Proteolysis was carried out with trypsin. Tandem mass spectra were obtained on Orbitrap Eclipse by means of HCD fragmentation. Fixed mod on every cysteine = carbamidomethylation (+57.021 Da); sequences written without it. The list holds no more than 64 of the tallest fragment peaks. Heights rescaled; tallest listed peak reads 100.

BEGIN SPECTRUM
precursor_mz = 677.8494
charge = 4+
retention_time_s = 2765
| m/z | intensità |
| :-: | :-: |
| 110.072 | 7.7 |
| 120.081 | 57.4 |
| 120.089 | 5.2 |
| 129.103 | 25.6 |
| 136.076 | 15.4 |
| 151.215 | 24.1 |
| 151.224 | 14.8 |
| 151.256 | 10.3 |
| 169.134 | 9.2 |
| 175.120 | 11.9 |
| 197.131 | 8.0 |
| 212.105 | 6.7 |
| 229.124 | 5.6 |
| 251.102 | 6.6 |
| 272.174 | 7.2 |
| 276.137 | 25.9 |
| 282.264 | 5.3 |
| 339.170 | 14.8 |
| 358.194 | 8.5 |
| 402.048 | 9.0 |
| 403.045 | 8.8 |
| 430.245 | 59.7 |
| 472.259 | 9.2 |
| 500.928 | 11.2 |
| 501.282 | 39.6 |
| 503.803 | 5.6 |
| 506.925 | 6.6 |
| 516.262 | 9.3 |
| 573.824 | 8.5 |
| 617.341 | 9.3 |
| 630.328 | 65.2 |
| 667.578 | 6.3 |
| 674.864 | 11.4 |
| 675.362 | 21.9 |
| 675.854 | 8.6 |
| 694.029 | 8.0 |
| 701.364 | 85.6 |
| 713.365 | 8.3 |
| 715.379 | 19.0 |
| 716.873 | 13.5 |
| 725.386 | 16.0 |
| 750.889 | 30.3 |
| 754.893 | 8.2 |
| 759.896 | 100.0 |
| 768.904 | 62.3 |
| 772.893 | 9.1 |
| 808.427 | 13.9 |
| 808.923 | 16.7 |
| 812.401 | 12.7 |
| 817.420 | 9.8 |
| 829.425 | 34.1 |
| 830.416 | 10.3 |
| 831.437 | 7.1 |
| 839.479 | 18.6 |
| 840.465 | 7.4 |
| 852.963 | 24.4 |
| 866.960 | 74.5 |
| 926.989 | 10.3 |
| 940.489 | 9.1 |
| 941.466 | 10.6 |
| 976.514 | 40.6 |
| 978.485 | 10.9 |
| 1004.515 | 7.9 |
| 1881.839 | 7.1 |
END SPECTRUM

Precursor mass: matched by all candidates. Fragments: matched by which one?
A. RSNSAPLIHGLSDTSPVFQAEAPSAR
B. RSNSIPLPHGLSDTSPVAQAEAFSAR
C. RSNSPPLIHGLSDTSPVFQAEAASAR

RSNSAPLIHGLSDTSPVFQAEAPSAR, option A.

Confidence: 99%
Explained peaks:
mz,ion
110.07,H immonium
120.08,F immonium
169.13,PV-CO internal
175.12,y1
197.13,PV internal
276.14,FQ internal
430.25,y4
472.26,PVFQ internal
501.28,y5
516.26,b5
573.82,b11^2
617.34,b12^2
630.33,y6
674.86,b13^2
701.36,y7
716.87,b14-NH3^2
725.39,b14^2
759.90,b15-H2O^2
768.90,b15^2
808.43,b16-H2O^2
808.92,b16-NH3^2
812.40,y8-NH3
817.42,b16^2
829.43,y8
839.48,b8
866.96,b17^2
940.49,b18^2
976.51,b9
1004.52,b19^2